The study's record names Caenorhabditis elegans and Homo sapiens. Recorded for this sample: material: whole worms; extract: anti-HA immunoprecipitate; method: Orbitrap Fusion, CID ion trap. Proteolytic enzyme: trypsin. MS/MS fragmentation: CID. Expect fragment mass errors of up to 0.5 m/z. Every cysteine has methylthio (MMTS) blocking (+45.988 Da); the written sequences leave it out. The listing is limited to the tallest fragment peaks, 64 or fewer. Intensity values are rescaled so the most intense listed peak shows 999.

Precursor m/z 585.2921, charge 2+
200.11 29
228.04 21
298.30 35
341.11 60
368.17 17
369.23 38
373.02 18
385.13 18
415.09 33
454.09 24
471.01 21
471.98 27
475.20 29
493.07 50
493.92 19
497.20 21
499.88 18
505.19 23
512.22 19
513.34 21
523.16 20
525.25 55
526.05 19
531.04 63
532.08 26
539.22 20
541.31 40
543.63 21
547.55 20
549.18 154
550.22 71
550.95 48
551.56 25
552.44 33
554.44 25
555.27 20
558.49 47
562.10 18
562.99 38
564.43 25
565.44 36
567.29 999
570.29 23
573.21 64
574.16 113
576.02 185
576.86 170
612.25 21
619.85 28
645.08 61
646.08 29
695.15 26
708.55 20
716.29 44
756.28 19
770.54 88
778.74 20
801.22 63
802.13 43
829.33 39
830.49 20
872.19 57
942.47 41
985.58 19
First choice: AIIAGVSCYAR (prob. 99%)
Precursor mass error: -3.1 ppm; Explained intensity: 18%; Cleavages seen: 4 of 10; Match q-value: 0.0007; Protein: Serine hydroxymethyltransferase (mel-32, P50432); Position in protein: 223-233
Matched peaks: 228.04: y(2)-H2O; 298.30: b(3); 341.11: a(4); 369.23: b(4); 525.25: b(6); 526.05: b(6) M+1; 576.02: parent-H2O²⁺; 612.25: b(7); 645.08: y(5); 646.08: y(5) M+1; 801.22: y(7); 872.19: y(8)